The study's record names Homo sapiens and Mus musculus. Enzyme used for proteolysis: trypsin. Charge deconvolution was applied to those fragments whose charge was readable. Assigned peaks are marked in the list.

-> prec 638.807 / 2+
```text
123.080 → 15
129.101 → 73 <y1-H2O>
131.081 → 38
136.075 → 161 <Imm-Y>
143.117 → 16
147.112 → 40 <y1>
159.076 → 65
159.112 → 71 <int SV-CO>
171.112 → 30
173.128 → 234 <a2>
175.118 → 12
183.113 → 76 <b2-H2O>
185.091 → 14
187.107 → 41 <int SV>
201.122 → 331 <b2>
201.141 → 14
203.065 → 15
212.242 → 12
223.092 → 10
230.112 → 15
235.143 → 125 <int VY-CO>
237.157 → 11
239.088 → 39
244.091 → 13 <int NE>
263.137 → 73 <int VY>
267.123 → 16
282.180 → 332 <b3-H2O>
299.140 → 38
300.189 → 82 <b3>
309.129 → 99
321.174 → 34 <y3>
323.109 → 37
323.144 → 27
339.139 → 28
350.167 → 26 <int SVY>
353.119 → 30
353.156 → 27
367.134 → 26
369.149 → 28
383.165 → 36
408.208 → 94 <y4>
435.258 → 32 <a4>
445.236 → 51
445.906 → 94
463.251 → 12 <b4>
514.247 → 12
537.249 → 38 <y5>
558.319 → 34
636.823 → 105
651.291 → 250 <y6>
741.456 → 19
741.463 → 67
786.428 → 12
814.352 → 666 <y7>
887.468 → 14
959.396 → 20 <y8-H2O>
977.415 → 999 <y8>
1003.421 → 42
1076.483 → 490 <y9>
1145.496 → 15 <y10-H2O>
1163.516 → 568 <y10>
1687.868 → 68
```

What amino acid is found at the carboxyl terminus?
Lysine (K)

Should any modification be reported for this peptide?
No, none.

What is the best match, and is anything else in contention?
#1 ISVYYNESSSK (prob. 99%)

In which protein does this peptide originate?
Tubulin beta-6 chain (Tubb6, Q922F4, Mus musculus), residues 47 to 57.

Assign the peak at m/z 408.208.
Ion: y4. m/z: 408.208. Corresponds to the last 4 residues (SSSK), charge 1+.

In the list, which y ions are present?
y1, y3, y4, y5, y6, y7, y8, y9 and y10.